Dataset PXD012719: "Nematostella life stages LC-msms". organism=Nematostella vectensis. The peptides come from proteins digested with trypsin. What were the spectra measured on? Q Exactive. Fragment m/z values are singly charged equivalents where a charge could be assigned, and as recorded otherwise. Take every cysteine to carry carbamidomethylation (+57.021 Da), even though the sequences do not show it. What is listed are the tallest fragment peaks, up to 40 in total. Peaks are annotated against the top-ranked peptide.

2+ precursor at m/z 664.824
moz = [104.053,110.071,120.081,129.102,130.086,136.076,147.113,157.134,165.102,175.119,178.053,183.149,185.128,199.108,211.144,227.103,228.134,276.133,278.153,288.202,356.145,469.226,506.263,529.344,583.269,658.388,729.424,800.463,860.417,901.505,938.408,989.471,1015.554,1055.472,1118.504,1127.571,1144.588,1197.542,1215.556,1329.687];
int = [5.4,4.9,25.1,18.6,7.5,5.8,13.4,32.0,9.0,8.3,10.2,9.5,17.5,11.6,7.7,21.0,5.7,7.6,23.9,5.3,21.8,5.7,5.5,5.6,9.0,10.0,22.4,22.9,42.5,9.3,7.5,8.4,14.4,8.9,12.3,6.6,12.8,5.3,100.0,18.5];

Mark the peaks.
147.113: y1; 278.153: y2; 506.263: y4; 860.417: y7; 1118.504: y9; 1215.556: y10; 211.144: b2; 469.226: b4; 129.102: y1-H2O; 130.086: y1-NH3; 1197.542: y10-H2O; 183.149: a2; 199.108: internal PE-CO; 227.103: internal PE; 356.145: internal PEE; 583.269: internal PQELD; 104.053: imm M

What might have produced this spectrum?
IPEEPQELDMK
Certainty: 99%
Runners-up: nothing close

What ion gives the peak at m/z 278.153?
m/z 278.153, ion y2, the last 2 residues (MK), charge 1+.